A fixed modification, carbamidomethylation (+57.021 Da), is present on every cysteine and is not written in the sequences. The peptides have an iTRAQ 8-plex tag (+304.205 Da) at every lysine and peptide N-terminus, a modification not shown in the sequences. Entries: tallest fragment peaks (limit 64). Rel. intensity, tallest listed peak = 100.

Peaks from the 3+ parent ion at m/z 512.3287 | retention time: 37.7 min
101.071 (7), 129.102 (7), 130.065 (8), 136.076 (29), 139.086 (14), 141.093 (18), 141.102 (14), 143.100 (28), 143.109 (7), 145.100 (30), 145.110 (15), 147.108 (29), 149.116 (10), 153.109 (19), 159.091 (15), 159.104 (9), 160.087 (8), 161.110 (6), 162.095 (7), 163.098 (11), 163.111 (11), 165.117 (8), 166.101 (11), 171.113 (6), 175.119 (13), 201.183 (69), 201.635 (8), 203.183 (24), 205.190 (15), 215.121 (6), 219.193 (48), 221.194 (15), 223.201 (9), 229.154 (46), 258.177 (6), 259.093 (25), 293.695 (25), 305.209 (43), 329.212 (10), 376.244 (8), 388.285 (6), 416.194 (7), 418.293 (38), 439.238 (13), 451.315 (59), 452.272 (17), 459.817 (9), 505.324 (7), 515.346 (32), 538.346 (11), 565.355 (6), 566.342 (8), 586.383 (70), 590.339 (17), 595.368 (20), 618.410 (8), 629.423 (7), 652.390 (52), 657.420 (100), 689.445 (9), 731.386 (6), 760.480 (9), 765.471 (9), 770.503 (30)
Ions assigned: {"451.315": "y1 +K", "538.346": "y2 +S", "595.368": "y3 +G", "652.390": "y4 +G", "765.471": "y5 +I", "515.346": "b2 +PL", "586.383": "b3 +A", "657.420": "b4 +A", "770.503": "b5 +I", "629.423": "a4", "305.209": "tag ion"}
Peptide call: PLAAIIGGSK, 99%
Elemental formula: C56[13C]14H123N17[15N]2O18 | Precursor error: -4.0 ppm | Cleavages seen: 8 of 9 | Order not fixed by the main ion series: P1-L2

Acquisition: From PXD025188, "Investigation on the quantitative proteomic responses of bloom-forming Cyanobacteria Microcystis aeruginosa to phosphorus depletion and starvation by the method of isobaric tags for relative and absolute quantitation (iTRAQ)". The material is from Microcystis aeruginosa. Protease: trypsin. Acquired on Q Exactive HF with HCD.